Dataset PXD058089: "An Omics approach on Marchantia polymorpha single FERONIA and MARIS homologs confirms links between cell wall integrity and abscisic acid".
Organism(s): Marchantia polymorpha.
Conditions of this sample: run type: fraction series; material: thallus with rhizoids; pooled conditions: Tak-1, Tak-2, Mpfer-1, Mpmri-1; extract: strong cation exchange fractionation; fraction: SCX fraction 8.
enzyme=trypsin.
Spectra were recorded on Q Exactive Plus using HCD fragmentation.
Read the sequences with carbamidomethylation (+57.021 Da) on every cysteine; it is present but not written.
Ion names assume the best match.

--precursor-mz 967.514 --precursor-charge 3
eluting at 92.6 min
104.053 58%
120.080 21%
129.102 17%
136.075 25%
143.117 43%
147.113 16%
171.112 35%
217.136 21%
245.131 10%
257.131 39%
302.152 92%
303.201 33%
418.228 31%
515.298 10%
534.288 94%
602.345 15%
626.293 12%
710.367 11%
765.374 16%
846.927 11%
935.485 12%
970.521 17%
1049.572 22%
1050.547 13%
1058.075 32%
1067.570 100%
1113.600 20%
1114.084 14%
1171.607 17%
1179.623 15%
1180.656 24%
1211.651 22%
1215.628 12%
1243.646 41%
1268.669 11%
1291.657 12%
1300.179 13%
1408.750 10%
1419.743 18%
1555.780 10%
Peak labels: y1 +K 147.11, y3 +GV 303.20, y4 +N[+0.9840] 418.23, y6 +AL 602.35, y10 970.52, y11 +P 1067.57, y11^2+ 534.29, y12 +I 1180.66, y14 +LD 1408.75, y15 +M[+15.9949] 1555.78, y16^2+ +H 846.93, y20^2+ 1058.08, y22^2+ +DQ 1179.62, y24^2+ +GA 1243.65, y25^2+ +L 1300.18, b2 +GI 171.11, b3 +M 302.15, y1-H2O 129.10, y11-H2O 1049.57, y11-NH3 1050.55, y21-NH3^2+ 1113.60, y24-CH4SO^2+ 1211.65, y25-NH3^2+ 1291.66, a2 143.12, internal IM-CO 217.14, internal IM 245.13, imm(M) 104.05
Candidate: GIMLGADQPVILHM[+15.9949]LDIPPAAEALN[+0.9840]GVK
Match confidence: 95%
Modified residues: oxidation on M14 and deamidation on N25
Elemental formula: C129H214N32O39S2
Monoisotopic mass: 2899.5187 Da
Intensity explained: 79%
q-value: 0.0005
Protein match: Malate dehydrogenase (AXG93_2557s1030, A0A176WUC7)
Organism: Marchantia polymorpha
Neutral mass: 2899.520 Da
Order not shown by the fragments: G1-I2, G5-A6, D7-Q8, P9-L12, L15-D16, P19-E22, A23-L24, G26-V27